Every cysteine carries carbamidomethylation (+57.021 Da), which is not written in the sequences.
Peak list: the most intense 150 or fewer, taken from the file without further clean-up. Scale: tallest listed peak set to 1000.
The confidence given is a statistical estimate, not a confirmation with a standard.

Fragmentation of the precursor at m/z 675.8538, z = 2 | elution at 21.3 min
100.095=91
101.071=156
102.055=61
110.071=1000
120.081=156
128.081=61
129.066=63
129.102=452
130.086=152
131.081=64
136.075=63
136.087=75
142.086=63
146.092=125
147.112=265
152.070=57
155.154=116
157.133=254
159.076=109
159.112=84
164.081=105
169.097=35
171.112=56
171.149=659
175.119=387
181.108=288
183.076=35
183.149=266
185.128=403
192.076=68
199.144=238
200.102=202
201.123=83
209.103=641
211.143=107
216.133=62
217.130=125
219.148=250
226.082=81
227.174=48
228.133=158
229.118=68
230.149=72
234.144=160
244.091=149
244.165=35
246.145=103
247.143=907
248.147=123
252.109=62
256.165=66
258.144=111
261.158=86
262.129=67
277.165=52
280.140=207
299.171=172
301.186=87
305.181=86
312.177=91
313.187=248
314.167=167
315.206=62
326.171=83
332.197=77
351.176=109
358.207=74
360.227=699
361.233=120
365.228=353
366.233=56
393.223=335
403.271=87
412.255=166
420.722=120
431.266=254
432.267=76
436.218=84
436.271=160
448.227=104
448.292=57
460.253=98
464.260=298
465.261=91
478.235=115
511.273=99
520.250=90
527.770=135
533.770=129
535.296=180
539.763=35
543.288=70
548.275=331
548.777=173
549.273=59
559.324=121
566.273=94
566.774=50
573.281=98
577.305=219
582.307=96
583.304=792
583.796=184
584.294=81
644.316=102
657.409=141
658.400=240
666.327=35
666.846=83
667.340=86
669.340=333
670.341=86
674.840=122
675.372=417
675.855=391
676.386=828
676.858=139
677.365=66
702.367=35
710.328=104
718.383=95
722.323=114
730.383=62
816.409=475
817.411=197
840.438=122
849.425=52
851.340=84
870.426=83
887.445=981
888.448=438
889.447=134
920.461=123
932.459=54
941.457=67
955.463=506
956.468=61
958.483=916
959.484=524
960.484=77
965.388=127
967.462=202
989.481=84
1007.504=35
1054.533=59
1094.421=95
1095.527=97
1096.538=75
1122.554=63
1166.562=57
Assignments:
ion	m/z
y1	175.12
y2	312.18
y4	511.27
y5	582.31
y6	669.34
y7	816.41
y8	887.45
y9	958.48
y10²⁺	548.28
y11²⁺	583.80
b2	185.13
b3	256.17
b4	393.22
b5	464.26
b6	535.30
b9	840.44
b9²⁺	420.72
y6-H2O²⁺	326.17
y8-NH3	870.43
y9-NH3	941.46
y10-NH3²⁺	539.76
a2	157.13
a4	365.23
prec-H2O²⁺	666.85
prec-NH3²⁺	667.34
prec²⁺	675.86
internal AHA	280.14
internal AHAA	351.18
imm. Q	101.07
imm. H	110.07
imm. F	120.08
a4+i	366.23
b5+i	465.26
y10²⁺+i	548.78
y10²⁺+2i	549.27
y11²⁺+i	584.29
y6+i	670.34
y7+i	817.41
y8+i	888.45
y8+2i	889.45
y9+i	959.48
y9+2i	960.48
Leading candidate: ALAHAAFSAAQHR
Probability correct: 99%
Lower-ranked matches: -
Formula: C59H91N21O16 | Precursor mass error: -1.6 ppm | Precursor neutral mass: 1349.693 Da | Order taken from the database: A1-L2, A10-Q11

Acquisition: The sample was sourced from Homo sapiens. Sample conditions: run type: fraction series; strain: MHCC97H; material: cells; health: hepatocellular carcinoma; method: Q Exactive, data-dependent LC-MS/MS. Fragmentation mode: HCD.